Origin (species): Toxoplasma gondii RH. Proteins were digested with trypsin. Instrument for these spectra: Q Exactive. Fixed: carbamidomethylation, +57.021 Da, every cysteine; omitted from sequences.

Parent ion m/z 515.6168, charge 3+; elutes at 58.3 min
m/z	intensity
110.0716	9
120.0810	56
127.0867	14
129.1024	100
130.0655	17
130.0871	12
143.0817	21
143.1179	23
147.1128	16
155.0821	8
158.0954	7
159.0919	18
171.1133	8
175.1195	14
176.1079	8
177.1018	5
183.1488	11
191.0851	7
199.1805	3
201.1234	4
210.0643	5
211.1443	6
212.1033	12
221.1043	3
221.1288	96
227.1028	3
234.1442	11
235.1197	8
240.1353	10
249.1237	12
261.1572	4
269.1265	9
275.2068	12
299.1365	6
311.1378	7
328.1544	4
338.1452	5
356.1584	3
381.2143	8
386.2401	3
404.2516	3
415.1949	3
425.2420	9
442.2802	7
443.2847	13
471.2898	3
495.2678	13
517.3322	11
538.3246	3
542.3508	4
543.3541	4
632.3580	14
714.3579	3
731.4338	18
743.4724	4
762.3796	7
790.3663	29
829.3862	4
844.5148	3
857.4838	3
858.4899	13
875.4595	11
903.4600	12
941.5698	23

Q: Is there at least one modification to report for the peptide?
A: Negative.

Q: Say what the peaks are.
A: {"Imm-F": 120.08, "y1-H2O": 129.10, "y1-NH3": 130.09, "y1": 147.11, "a2": 221.13, "b2": 249.12, "internal GPN": 269.13, "y2": 275.21, "internal PNS": 299.14, "internal GPNS": 356.16, "y3-H2O": 386.24, "y3": 404.25, "internal PIVD": 425.24, "y8 2+": 471.29, "y4": 517.33, "internal PIVDI": 538.32, "y5": 632.36, "y6": 731.43, "y7": 844.51, "y8": 941.57}

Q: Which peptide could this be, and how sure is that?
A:
1) TFGPNSPIVDIEKK - very strong